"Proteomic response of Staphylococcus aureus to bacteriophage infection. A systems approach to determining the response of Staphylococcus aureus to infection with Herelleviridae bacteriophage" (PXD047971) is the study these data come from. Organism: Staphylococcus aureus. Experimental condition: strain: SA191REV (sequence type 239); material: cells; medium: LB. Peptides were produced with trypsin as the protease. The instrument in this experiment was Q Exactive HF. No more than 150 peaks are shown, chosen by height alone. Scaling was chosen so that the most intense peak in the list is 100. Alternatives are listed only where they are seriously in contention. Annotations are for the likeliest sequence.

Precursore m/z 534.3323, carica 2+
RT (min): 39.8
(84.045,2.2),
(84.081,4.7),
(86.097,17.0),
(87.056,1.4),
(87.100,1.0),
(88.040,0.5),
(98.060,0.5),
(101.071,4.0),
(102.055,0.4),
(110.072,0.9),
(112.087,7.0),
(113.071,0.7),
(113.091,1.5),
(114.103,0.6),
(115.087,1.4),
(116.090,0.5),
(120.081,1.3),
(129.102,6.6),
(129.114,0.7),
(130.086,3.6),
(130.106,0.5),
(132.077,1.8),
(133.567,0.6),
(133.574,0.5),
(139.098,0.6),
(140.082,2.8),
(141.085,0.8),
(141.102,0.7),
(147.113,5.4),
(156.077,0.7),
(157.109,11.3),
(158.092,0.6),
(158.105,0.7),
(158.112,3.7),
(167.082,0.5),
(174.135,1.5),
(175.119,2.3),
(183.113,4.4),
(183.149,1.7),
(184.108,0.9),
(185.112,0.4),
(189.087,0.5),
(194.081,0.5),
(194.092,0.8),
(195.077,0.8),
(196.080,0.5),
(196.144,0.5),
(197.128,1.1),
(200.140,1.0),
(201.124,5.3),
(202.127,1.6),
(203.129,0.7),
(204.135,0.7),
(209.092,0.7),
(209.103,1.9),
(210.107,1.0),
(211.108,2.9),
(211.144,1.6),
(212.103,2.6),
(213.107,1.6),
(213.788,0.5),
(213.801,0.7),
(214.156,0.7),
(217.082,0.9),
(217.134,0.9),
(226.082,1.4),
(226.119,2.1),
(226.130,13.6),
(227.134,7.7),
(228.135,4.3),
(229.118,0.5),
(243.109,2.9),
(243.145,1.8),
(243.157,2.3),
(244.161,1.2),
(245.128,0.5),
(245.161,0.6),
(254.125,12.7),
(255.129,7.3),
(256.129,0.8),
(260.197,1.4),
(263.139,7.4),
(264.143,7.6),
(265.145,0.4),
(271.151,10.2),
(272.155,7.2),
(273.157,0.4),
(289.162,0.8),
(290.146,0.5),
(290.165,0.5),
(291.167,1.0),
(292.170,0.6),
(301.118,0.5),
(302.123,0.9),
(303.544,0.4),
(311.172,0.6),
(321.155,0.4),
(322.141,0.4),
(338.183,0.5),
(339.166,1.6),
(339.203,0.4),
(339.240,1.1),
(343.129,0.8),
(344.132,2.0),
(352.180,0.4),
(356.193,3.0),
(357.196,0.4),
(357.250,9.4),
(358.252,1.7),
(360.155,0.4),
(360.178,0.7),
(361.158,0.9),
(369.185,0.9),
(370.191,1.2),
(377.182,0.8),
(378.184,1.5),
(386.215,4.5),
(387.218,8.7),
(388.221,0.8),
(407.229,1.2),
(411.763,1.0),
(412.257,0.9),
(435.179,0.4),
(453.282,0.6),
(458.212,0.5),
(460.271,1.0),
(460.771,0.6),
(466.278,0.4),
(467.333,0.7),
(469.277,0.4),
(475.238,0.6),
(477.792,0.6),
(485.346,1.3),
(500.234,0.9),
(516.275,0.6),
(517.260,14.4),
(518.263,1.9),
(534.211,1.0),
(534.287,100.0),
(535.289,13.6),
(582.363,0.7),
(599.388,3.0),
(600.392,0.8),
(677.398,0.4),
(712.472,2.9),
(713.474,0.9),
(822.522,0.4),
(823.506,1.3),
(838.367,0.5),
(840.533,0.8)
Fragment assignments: 84.045 is immonium Q-NH3; 84.081 is immonium K-NH3; 86.097 is immonium L/I; 87.056 is immonium N; 87.100 is immonium L/I M+1; 101.071 is immonium Q; 129.102 is y1-H2O; 130.086 is y1-NH3; 130.106 is y1-H2O M+1; 147.113 is y1; 200.140 is a2; 211.108 is b2-NH3; 228.135 is b2; 260.197 is y2; 338.183 is b3-H2O; 339.166 is b3-NH3; 339.240 is y3-H2O; 356.193 is b3; 357.196 is b3 M+1; 357.250 is y3; 358.252 is y3 M+1; 412.257 is y7-NH3++; 453.282 is internal INKP; 467.333 is y4-H2O; 469.277 is b4; 477.792 is y8++; 485.346 is y4; 582.363 is y5-NH3; 599.388 is y5; 600.392 is y5 M+1; 712.472 is y6; 713.474 is y6 M+1; 823.506 is y7-NH3; 840.533 is y7
Likeliest peptide: LNQINKPLK, probability 99%
Elemental formula: C48H86N14O13 | Calculated mass: 1066.6499 Da | Explained intensity: 21% | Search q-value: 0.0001 | Neutral mass: 1066.650 Da | Order taken from the database: none